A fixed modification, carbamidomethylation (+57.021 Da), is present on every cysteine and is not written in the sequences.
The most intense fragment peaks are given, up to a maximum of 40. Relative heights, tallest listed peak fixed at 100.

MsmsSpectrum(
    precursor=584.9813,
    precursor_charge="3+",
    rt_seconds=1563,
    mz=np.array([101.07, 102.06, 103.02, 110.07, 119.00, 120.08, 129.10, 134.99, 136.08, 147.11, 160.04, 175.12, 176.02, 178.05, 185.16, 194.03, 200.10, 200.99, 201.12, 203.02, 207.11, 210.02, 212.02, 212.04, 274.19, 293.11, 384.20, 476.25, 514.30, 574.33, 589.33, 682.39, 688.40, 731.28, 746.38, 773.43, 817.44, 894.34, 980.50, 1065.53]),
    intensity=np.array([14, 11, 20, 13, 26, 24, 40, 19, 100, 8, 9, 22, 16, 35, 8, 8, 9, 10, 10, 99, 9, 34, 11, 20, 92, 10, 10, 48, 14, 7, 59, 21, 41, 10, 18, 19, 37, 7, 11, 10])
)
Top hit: FKQVAQAYEVLSDVR
Certainty: almost certain
PTMs: none; Molecular formula: C79H125N21O24; Error: +0.8 ppm; Bonds covered: 8 of 14; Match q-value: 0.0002; Source protein: DnaJ homolog subfamily B member 3 (Dnajb3, O35723); Taxon: Mus musculus; Observed mass: 1751.922 Da
Ion assignments: 136.08 imm. Y | 274.19 y(2) | 589.33 y(5) | 476.25 y(4) | 688.40 y(6) | 817.44 y(7) | 120.08 imm. F | 175.12 y(1) | 773.43 b(7) | 101.07 imm. Q | 102.06 imm. E | 980.50 y(8) | 201.12 int. LS | 1065.53 b(9) | 293.11 int. YE | 200.10 int. AQ | 574.33 b(5)

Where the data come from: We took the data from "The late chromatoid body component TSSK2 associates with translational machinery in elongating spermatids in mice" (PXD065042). Origin (species): Mus musculus. Testis lysate in 1% Triton X-100; co-IP with anti-TSSK2 or mouse IgG on Protein G Dynabeads; on-bead digestion; nano-LC C18 40 min gradient; Q Exactive HF DDA top-10 HCD; Mascot/Proteome Discoverer search. Sample details: strain: C57BL/6; material: testis lysate; treatment: anti-TSSK2 immunoprecipitation; extract: co-immunoprecipitation on Protein G beads. Proteins were digested with trypsin. Setup: Q Exactive HF, HCD.